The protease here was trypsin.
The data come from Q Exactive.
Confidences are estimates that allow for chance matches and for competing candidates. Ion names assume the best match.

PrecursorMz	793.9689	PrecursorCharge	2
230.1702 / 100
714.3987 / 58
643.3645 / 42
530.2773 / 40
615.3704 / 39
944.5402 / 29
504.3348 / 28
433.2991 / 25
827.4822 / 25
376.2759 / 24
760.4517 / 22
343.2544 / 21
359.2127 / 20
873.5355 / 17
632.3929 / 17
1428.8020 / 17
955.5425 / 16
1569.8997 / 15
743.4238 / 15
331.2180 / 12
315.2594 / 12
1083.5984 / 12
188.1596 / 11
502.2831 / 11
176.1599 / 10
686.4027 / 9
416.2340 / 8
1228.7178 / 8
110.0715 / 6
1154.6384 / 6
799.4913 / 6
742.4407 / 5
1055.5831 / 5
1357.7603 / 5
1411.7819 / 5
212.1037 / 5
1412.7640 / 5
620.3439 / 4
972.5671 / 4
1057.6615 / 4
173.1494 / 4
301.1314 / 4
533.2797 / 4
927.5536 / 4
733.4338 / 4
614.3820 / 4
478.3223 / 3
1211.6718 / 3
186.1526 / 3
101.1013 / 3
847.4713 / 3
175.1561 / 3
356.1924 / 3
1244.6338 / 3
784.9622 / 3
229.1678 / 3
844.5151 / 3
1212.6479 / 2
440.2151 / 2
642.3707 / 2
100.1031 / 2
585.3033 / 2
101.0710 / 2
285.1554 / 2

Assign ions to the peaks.
mz,ion
101.07,imm(Q)
230.17,whole tag
285.16,int. GNL
331.22,a1
356.19,int. GNLA
359.21,b1
376.28,y1
416.23,b2
433.30,y2
502.28,a3
504.33,y3
530.28,b3
614.38,y4-18
615.37,y4-17
632.39,y4
643.36,b4
686.40,a5
714.40,b5
743.42,y5-17
760.45,y5
784.96,precursor-18^2+
799.49,a6
827.48,b6
873.54,y6
927.55,y7-17
955.54,b7
1057.66,y8
1083.60,b8
1154.64,b9
1228.72,y10

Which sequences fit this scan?
[+229.1629]-EGNLAIQQAGK[+229.1629] 0.99

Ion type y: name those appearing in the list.
y1, y2, y3, y4, y5, y6, y8 and y10.

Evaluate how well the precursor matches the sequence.
By calculation the m/z is 793.9670, which means an error of +2.5 ppm.

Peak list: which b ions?
b1, b2, b3, b4, b5, b6, b7, b8 and b9.